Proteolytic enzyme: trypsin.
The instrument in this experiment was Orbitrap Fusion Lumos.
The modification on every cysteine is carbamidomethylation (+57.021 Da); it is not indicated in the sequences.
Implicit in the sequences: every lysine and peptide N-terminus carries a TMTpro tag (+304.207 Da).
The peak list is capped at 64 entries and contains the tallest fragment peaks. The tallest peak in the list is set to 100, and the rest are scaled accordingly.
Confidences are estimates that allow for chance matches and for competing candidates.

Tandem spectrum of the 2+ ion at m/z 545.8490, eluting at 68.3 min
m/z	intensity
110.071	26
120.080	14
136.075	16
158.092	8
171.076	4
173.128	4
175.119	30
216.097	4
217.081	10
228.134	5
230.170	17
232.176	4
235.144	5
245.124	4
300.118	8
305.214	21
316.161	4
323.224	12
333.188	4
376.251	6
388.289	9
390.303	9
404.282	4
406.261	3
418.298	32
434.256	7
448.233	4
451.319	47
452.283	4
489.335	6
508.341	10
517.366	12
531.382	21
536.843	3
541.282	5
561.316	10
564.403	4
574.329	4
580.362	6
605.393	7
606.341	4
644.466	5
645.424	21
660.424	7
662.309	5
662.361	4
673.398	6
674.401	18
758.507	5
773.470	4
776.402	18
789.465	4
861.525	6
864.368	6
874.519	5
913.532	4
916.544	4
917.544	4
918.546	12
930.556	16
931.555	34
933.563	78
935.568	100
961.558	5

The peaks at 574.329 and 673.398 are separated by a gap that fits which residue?
A gap of 99.069 fits valine (V), residue mass 99.068.

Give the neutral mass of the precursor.
1089.683 Da, where the mass equals 2 times (m/z − 1.00728).

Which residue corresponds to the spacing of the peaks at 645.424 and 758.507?
They sit 113.083 apart, and that matches leucine or isoleucine (L/I) (residue mass 113.084).

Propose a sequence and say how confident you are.
#1 LVQIASR	95%

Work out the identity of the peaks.
y1 +R = 175.119, y3 +AS = 333.188, y5 +QI = 574.329, y6 +V = 673.398, b1 +L = 418.298, b2 +V = 517.366, b3 +Q = 645.424, b4 +I = 758.507, y1-NH3 = 158.092, y2-NH3 = 245.124, y3-NH3 = 316.161, a1 = 390.303, p-H2O^2 = 536.843, cleaved tag = 305.214

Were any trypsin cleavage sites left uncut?
None were missed.

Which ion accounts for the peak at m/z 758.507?
m/z 758.507 is assigned as b4, that is, the first 4 residues (LVQI), charge 1+.